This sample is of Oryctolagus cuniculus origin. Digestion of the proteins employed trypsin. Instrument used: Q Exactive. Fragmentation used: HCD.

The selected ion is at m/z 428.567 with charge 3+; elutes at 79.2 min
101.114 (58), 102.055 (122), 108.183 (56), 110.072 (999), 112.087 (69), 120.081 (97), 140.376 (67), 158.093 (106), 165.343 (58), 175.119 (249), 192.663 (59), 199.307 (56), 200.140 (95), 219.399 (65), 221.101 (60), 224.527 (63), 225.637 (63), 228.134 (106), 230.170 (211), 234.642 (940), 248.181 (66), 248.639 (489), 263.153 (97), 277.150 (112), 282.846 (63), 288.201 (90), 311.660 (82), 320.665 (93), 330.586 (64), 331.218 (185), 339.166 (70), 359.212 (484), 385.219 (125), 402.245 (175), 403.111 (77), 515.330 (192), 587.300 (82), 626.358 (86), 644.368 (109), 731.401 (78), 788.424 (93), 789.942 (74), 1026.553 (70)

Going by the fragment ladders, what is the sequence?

The 3+ precursor ion, m/z 428.567, has neutral mass 1282.679 Da.

y fragments, read from the C-terminus, starting with one water and one proton (19.018):
y1 175.119: +156.101 = R
y2 288.201: +113.082 = L/I
y3 402.245: +114.044 = N
y4 515.330: +113.085 = L/I
y5 644.368: +129.038 = E
y6 731.401: +87.033 = S
y7 788.424: +57.023 = G
Step from the last y ion to MH+: 495.26 = maybe E + H, after taking off the terminal +229.16; order not shown

These singly charged ions give only part of the sequence: <gap 495.26>GSELNLR. Leu and Ile weigh the same, so both are written L.

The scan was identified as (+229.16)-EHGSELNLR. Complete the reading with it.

495.26: (+229.16)-EH, 495.264 by calculation
Whole peptide: calculated 1282.683 Da, measured 1282.679.

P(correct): 90%
Ions assigned: E immonium = 102.055, H immonium = 110.072, R-NH3 immonium = 112.087, y1-NH3 = 158.093, y1 = 175.119, int. LN-CO = 200.140, int. LN = 228.134, whole tag = 230.170, b2^2 = 248.639, b3^2 = 277.150, y2 = 288.201, b4-H2O^2 = 311.660, b4^2 = 320.665, a1 = 331.218, b1 = 359.212, y3-NH3 = 385.219, y3 = 402.245, y4 = 515.330, y5-H2O = 626.358, y5 = 644.368, y6 = 731.401, y7 = 788.424